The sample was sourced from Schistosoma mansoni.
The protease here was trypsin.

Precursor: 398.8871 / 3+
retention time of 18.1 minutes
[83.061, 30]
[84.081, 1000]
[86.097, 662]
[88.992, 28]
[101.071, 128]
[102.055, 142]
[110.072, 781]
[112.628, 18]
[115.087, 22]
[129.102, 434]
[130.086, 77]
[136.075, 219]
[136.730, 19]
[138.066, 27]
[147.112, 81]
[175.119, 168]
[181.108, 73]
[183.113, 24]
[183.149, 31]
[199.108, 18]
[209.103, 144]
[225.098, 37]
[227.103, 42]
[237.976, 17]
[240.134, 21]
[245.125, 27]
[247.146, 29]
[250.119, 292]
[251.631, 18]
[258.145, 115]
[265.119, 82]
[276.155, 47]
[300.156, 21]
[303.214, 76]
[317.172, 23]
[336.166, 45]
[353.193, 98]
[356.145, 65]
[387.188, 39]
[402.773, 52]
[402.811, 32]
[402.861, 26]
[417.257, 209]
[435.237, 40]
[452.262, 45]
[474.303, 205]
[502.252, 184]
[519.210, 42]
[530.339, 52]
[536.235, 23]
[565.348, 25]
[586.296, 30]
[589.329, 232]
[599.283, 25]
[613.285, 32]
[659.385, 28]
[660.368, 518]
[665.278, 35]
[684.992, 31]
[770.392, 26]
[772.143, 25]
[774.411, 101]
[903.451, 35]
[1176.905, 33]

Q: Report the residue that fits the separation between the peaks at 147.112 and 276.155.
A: Taking the difference yields 129.043, in agreement with glutamate (E), residue mass 129.043.

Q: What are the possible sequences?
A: KSHVLQPEEK 0.99

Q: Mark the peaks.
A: 84.081 [imm K-NH3] | 86.097 [imm L/I] | 101.071 [imm Q] | 102.055 [imm E] | 110.072 [imm H] | 129.102 [y1-H2O] | 130.086 [y1-NH3] | 147.112 [y1] | 199.108 [b2-NH3] | 251.631 [y4++] | 258.145 [y2-H2O] | 276.155 [y2] | 336.166 [b3-NH3] | 353.193 [b3] | 356.145 [int(PEE)] | 387.188 [y3-H2O] | 435.237 [b4-NH3] | 452.262 [b4] | 502.252 [y4] | 565.348 [b5] | 613.285 [y5-NH3]